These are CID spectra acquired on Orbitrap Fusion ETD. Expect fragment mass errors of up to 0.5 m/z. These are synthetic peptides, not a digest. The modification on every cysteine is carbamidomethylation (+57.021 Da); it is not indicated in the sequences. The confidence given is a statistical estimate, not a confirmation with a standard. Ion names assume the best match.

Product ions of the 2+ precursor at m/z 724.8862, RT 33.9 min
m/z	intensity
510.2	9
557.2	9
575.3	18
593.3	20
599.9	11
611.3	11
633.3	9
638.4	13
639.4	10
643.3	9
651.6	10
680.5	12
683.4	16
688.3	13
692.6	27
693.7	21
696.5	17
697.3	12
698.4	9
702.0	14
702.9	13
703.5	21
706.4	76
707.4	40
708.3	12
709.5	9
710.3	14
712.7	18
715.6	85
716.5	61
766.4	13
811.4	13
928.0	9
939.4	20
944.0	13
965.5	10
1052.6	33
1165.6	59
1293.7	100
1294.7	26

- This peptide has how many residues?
  Residue count: 13.

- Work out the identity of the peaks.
  1293.7 [b12+] | 715.6 [p-H2O++] | 1165.6 [b11+] | 1052.6 [b10+] | 1294.7 [b12+ M+1] | 939.4 [b9+] | 683.4 [b5+] | 811.4 [b7+] | 766.4 [y8+] | 638.4 [y6+] | 599.9 [y11++] | 510.2 [y4+ or b4-NH3+]

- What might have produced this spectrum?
  * SYYLRGAGALLQH, 99%

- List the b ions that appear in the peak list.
  b5, b7, b9, b10, b11 and b12.

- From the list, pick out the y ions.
  y6, y8 and y11.

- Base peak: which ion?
  The ion b12+ gives the peak at m/z 1293.7; it corresponds to the first 12 residues (SYYLRGAGALLQ), charge 1+.

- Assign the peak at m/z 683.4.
  The ion b5+ accounts for m/z 683.4: the first 5 residues (SYYLR), charge 1+.